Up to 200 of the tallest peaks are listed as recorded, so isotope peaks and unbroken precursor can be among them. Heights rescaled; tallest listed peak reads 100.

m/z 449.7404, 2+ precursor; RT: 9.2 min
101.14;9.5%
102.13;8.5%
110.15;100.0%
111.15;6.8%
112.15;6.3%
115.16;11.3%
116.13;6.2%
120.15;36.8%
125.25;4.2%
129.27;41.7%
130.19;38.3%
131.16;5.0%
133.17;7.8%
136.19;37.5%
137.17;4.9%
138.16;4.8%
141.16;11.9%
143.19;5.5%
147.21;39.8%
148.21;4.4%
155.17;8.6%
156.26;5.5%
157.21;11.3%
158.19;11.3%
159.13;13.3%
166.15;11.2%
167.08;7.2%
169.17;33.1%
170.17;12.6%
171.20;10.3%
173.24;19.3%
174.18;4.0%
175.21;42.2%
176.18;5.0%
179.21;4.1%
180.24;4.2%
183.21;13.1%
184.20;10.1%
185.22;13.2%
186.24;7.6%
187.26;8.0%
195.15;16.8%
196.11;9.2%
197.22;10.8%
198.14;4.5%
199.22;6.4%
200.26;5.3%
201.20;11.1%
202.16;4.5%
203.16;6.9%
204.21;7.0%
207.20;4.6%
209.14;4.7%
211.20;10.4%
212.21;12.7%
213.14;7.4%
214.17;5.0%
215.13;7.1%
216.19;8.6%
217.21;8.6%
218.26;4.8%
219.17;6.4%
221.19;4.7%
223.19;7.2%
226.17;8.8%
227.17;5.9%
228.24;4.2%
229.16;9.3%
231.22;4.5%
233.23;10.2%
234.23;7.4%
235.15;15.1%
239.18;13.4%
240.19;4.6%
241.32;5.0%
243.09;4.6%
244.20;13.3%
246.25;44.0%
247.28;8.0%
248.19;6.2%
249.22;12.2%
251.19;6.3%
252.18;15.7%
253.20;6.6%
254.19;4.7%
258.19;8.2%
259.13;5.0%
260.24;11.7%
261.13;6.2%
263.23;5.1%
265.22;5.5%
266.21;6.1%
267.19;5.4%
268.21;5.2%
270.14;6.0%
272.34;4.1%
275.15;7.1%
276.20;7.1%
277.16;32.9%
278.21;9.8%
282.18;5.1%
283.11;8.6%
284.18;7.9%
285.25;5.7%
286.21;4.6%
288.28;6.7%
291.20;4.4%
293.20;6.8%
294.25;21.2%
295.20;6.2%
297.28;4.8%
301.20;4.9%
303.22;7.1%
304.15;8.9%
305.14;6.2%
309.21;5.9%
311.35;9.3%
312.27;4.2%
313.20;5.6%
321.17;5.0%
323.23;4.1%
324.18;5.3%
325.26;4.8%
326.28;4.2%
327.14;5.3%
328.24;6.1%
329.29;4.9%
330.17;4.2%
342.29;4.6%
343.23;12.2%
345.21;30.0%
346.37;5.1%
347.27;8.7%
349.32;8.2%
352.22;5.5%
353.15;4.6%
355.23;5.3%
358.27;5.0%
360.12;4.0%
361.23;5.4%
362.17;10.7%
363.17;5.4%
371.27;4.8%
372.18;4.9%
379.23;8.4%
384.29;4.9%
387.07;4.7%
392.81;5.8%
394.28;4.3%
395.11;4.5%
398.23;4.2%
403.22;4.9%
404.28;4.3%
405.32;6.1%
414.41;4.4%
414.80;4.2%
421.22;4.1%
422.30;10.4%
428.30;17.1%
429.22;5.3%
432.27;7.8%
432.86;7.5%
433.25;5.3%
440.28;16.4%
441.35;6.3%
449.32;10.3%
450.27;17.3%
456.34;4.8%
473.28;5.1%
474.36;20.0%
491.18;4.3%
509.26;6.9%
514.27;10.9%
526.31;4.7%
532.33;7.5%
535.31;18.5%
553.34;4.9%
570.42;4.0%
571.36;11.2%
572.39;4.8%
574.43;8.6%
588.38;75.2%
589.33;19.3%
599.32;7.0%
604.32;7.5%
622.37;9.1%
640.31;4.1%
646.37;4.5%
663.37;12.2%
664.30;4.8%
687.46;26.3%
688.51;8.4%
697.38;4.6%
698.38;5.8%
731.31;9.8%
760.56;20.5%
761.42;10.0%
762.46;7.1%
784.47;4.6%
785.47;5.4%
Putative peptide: NPVNEVAR (prob. 99%)
Precursor mass error: -0.6 ppm
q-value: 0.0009
From protein: Eukaryotic translation initiation factor 4 gamma isoform X1 (Eif4g, A0A7M7L987)
Residues: 1242-1249
Precursor neutral mass: 897.466 Da
Fragment matches:
  175.21 y1
  246.25 y2
  345.21 y3
  474.36 y4
  588.38 y5
  687.46 y6
  784.47 y7
  212.21 b2
  311.35 b3
  157.21 y1-H2O
  571.36 y5-NH3
  195.15 b2-NH3
  293.20 b3-H2O
  294.25 b3-NH3
  572.39 y5-NH3 iso1
  589.33 y5 iso1
  688.51 y6 iso1

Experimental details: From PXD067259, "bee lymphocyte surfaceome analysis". The specimen is from Apis mellifera. Sample details: material: hemocytes; extract: cell-surface tryptic shaving peptides. The digest was prepared with trypsin. MS instrument: Orbitrap Exploris 240 | fragmentation: HCD. Fragments were measured at unit resolution, so match them within 0.5 m/z.